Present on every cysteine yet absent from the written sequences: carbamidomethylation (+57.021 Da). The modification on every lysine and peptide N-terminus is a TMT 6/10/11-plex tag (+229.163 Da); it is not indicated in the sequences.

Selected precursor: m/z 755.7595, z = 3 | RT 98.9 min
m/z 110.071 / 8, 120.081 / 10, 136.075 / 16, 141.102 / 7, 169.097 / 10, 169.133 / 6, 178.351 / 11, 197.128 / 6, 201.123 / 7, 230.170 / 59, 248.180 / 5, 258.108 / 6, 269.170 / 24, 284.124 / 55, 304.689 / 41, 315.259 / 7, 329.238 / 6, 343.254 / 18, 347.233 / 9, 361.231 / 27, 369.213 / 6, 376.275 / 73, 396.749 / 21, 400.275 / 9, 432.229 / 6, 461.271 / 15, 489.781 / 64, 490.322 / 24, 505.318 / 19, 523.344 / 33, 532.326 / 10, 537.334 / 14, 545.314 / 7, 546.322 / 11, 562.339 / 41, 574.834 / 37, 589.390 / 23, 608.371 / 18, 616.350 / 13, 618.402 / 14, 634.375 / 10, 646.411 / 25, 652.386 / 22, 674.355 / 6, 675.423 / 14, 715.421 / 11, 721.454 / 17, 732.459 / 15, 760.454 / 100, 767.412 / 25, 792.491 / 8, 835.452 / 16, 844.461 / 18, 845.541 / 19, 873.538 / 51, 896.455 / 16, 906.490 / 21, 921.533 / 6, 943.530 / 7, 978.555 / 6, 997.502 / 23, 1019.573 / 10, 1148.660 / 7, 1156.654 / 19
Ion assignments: imm(Y) at 136.08 | whole tag at 230.17 | y1 at 376.28 | b2 at 432.23 | y2 at 505.32 | b3 at 545.31 | b4 at 616.35 | y3 at 618.40 | b5 at 715.42 | b6 at 844.46 | b7 at 943.53
Leading candidate: DSIAVEVYSVQNILEK
Confidence: almost certain
Lower-ranked matches: nothing close
Mods: only the fixed ones
Formula: C96[13C]8H171N21[15N]2O32
Theoretical neutral mass: 2264.2670 Da
Mass error: -4.5 ppm
Cleavages seen: 9 of 15
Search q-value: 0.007
Measured neutral mass: 2264.257 Da
Order not fixed by the main ion series: D1-S2, Y8-I13
Further peaks fit a co-eluting peptide: VAHALAEGLGVIACIGEK (3+, m/z 756.10): b2 at 400.28 | b3 at 537.33 | y3 at 562.34 | b4 at 608.37 | y4 at 675.42 | b5 at 721.45 | b6 at 792.49 | y5 at 835.45 | y6 at 906.49 | b7 at 921.53 | b8 at 978.56 | y7 at 1019.57 | b10 at 1148.66

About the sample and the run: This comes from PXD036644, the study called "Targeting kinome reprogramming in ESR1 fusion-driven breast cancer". The study's record names Homo sapiens and Mus musculus. The protein sample was treated with trypsin for digestion. Recorded with HCD fragmentation (instrument: LTQ Orbitrap).